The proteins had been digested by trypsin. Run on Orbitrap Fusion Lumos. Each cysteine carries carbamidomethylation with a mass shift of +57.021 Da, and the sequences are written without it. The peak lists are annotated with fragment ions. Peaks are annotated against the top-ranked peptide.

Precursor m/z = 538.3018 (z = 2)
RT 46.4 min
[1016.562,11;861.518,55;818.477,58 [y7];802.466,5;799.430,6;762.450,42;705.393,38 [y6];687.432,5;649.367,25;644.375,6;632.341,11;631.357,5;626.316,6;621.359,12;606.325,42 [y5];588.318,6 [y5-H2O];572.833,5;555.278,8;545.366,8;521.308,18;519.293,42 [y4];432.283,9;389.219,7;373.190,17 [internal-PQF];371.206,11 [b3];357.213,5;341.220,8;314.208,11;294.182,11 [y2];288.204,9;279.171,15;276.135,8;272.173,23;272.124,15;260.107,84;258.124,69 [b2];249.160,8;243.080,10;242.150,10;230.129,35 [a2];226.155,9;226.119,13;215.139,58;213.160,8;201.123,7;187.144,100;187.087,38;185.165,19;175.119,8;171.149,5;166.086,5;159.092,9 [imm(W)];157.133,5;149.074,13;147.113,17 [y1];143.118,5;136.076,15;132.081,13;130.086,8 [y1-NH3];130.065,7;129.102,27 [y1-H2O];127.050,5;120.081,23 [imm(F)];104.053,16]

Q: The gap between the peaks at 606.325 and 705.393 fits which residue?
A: They sit 99.068 apart, and that matches valine (V) (residue mass 99.068).

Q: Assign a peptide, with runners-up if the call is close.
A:
#1 AWLVSPQFK	99%